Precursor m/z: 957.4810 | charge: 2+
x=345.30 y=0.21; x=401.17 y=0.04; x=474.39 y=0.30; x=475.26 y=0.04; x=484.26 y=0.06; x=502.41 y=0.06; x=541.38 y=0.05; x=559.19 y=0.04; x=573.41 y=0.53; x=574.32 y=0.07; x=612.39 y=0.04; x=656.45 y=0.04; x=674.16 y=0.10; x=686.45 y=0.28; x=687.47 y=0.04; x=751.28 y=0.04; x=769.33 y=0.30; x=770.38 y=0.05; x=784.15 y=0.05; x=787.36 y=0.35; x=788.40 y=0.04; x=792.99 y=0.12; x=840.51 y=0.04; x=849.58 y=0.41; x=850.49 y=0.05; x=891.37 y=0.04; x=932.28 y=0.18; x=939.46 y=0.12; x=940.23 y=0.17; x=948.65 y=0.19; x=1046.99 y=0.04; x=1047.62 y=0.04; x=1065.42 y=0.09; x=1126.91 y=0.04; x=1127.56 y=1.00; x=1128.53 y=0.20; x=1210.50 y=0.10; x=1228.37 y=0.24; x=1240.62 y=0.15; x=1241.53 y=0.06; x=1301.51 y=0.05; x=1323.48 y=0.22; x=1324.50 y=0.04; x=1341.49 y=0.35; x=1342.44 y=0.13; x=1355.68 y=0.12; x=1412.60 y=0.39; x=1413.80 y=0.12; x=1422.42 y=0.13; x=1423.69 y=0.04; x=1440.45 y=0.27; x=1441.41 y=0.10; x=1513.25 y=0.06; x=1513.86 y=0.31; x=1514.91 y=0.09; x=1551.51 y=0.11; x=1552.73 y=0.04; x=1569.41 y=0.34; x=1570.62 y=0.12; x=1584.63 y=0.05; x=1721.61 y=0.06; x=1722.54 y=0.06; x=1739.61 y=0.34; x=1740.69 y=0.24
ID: DTLATGDIYDYIVEGLR, 99%
Molecular formula: C85H132N20O30
Theoretical neutral mass: 1912.9418 Da
Error: +2.9 ppm
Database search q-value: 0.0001
Order taken from the database: D1-L3, Y9-D10, G15-L16
Peak assignments:
345.30 y3+
401.17 b4+
474.39 y4+
475.26 y4+ isotope
484.26 b5-H2O+
502.41 b5+
541.38 b6-H2O+
559.19 b6+
573.41 y5+
574.32 y5+ isotope
656.45 b7-H2O+
674.16 b7+
686.45 y6+
687.47 y6+ isotope
769.33 b8-H2O+
770.38 b8-H2O+ isotope
787.36 b8+
788.40 b8+ isotope
792.99 y14++
840.51 y15-H2O++
849.58 y7+ or y15++
932.28 b9-H2O+
948.65 parent-H2O++
1047.62 b10-H2O+
1065.42 b10+
1127.56 y9+
1128.53 y9+ isotope
1210.50 b11-H2O+
1228.37 b11+
1240.62 y10+
1241.53 y10+ isotope
1323.48 b12-H2O+
1324.50 b12-H2O+ isotope
1341.49 b12+
1342.44 b12+ isotope
1355.68 y11+
1412.60 y12+
1413.80 y12+ isotope
1423.69 b13-NH3+
1440.45 b13+
1441.41 b13+ isotope
1513.86 y13+
1514.91 y13+ isotope
1551.51 b14-H2O+
1584.63 y14+
1721.61 b16-H2O+
1722.54 b16-H2O+ isotope
1739.61 b16+
1740.69 b16+ isotope

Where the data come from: The study's record names Bathymodiolus thermophilus and Bathymodiolus azoricus. Sample details: material: gill tissue. Protein cleavage by trypsin. Fragment masses are of low resolution, good to about 0.5 m/z.